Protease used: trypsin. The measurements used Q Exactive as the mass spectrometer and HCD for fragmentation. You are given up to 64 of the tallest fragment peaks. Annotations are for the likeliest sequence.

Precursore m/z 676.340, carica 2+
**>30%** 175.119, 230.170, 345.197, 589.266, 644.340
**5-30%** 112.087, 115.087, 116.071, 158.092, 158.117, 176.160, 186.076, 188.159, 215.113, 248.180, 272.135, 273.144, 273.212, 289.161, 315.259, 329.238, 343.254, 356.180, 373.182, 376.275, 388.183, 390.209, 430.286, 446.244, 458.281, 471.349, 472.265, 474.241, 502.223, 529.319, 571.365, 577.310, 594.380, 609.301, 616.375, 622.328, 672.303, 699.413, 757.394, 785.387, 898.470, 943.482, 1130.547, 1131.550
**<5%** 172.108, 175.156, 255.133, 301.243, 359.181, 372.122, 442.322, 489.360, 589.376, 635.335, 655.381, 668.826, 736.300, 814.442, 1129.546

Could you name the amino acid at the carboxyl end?
It is arginine (R).

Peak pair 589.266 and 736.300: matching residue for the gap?
Gap of 147.034 observed, consistent with residue mass 147.035 for methionine (M) with oxidation.

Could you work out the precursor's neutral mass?
It comes to 1350.665 Da, via (m/z − 1.00728) × 2.

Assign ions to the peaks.
175.12: y1 +R
289.16: y3 +GG
390.21: y4 +T
616.38: y6 +LI
345.20: b1 +(tmt)-D
474.24: b2 +E
589.27: b3 +D
736.30: b4 +M(ox)
158.09: y1-17
215.11: y2-17
272.14: y3-17
373.18: y4-17
699.41: y7-64
814.44: y8-64
943.48: y9-64
672.30: b4-64
785.39: b5-64
898.47: b6-64
446.24: a2
644.34: p-64^2
112.09: immonium R-17
230.17: intact tag

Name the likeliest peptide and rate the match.
- (tmt)-DEDM(ox)LITGGR | 0.99

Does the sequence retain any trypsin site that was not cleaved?
Zero.